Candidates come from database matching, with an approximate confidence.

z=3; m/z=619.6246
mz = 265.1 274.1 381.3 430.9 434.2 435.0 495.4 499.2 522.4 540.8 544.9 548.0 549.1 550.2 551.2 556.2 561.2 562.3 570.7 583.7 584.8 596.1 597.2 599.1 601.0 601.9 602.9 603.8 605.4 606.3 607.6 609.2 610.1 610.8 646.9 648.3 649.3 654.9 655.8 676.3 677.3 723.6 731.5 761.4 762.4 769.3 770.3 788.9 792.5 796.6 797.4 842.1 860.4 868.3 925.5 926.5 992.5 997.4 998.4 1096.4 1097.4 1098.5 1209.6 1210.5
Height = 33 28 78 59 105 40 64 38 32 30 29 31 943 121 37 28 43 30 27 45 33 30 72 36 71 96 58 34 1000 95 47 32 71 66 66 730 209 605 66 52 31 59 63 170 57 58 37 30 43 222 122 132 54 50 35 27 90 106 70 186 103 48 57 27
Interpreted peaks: 274.1 is y2 | 434.2 is y3 | 648.3 is y5 | 761.4 is y6 | 860.4 is y7 | 430.9 is y7++ | 495.4 is y8++ | 544.9 is y9++ | 731.5 is y12++ | 796.6 is y13++ | 265.1 is b2 | 769.3 is b6 | 868.3 is b7 | 997.4 is b8 | 499.2 is b8++ | 1096.4 is b9 | 1209.6 is b10 | 605.4 is b10++ | 654.9 is b11++ | 792.5 is b13++ | 842.1 is b14++ | 549.1 is y4 or b9++ | 435.0 is y3 13C | 649.3 is y5 13C | 762.4 is y6 13C | 770.3 is b6 13C | 998.4 is b8 13C | 1097.4 is b9 13C | 1210.5 is b10 13C
Candidate: TYMPEM[+15.9949]VEVLVDC[+57.0215]VR (confidence 60%); else TYM[+15.9949]PEMVEVLVDC[+57.0215]VR (confidence 40%)

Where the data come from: The peptides result from digestion with trypsin. The spectra were recorded with CID fragmentation. Fragment m/z values are accurate only to about 0.5.